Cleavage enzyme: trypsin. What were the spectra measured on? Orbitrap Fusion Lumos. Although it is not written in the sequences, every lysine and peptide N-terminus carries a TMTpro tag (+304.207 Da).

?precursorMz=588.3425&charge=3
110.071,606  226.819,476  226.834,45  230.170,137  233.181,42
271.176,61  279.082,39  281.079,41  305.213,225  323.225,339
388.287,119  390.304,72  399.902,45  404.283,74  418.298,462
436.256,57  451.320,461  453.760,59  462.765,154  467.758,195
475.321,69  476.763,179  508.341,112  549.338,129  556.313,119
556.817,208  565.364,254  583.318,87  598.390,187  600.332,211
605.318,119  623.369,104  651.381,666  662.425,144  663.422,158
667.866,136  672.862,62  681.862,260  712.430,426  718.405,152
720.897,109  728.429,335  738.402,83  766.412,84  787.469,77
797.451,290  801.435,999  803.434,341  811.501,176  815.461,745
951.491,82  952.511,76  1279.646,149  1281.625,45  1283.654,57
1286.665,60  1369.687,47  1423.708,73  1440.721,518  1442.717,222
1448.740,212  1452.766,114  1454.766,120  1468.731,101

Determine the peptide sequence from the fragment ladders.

The 3+ precursor at m/z 588.3425 corresponds to a neutral mass of 1762.006 Da.

y ladder (C-terminus first), start = water + proton (19.018):
y1 451.320: +432.302 = K(+304.21)
y2 598.390: +147.070 = F
y3 712.430: +114.040 = N
y4 811.501: +99.071 = V
Difference between MH+ and the last y ion: 951.51 = a gap of unknown composition

Here is the b series, read from the N-terminus and starting from a proton (1.007):
b1 418.298: +417.291 = L/I with the terminal +304.21
b2 565.364: +147.066 = F
b3 728.429: +163.065 = Y
b4 815.461: +87.032 = S
b5 952.511: +137.050 = H

Record: peptide LFYSHVNFK, matched; mass 1762.006 Da, calculated. The mass differences alone cannot distinguish L from I.

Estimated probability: 0.99
Interpreted peaks: imm(H) at 110.07 | whole tag at 305.21 | a1 at 390.30 | b1 at 418.30 | y1 at 451.32 | b5-H2O++ at 467.76 | b5++ at 476.76 | b2 at 565.36 | b7++ at 583.32 | y2 at 598.39 | y3 at 712.43 | b3 at 728.43 | a4 at 787.47 | b4-H2O at 797.45 | y4 at 811.50 | b4 at 815.46 | b5 at 952.51